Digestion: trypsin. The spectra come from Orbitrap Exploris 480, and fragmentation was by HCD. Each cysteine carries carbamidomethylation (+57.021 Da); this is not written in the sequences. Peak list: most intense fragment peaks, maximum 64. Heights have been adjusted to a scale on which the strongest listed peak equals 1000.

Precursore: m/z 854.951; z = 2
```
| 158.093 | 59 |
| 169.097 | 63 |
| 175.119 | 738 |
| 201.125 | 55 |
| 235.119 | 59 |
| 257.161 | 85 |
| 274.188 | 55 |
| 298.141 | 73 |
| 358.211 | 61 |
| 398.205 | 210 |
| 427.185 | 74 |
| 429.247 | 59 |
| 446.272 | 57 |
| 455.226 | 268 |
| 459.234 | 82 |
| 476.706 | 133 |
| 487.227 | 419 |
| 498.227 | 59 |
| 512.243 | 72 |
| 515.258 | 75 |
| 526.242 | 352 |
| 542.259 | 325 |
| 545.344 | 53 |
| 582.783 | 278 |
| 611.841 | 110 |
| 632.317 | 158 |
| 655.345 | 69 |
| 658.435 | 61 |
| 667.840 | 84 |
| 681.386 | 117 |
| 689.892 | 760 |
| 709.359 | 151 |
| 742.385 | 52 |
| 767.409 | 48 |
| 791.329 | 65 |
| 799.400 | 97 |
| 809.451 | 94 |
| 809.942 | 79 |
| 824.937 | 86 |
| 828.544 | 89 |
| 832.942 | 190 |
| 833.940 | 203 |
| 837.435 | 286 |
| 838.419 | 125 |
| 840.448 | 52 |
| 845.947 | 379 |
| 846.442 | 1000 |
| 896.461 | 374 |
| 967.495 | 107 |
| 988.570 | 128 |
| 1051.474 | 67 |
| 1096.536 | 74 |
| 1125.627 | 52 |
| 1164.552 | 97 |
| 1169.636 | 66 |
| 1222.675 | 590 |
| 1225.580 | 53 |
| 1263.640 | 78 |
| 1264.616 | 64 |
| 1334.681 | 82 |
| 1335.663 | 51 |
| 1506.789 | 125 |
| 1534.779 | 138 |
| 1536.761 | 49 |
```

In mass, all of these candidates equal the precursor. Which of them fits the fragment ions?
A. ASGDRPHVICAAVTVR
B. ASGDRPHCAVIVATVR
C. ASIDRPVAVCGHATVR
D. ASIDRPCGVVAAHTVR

Candidate B. A count of matched b and y ions gives 14 for A, 22 for B, 8 for C and 5 for D.

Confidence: 99%
Peaks accounted for: 846.442 -> precursor-NH3++, 689.892 -> y12++, 175.119 -> y1+, 1222.675 -> y11+, 487.227 -> b5+, 845.947 -> precursor-H2O++, 526.242 -> b10++, 582.783 -> b11++, 632.317 -> b12++, 709.359 -> b14-H2O++, 1534.779 -> b15+, 476.706 -> b9++, 988.570 -> y9+, 1506.789 -> a15+, 681.386 -> y12-NH3++, 611.841 -> y11++, 1164.552 -> b11+, 828.544 -> y8+, 257.161 -> y2-NH3+, 667.840 -> b13++, 459.234 -> a5+, 1334.681 -> b13+, 1263.640 -> b12+, 1051.474 -> b10+, 358.211 -> y3-NH3+, 658.435 -> y6+, 235.119 -> internal PH, 158.093 -> y1-NH3+, 429.247 -> y4-NH3+, 446.272 -> y4+, 201.125 -> internal TV, 274.188 -> y2+, 545.344 -> y5+, 1125.627 -> y10+, 767.409 -> y14-NH3++
Apparently also in the isolation window: EDAPAEEAPAAAAPAGDR, charge 2, m/z 854.89; its peaks: 515.258 -> y5+, 896.461 -> y10+, 967.495 -> y11+, 1096.536 -> y12+, 1225.580 -> y13+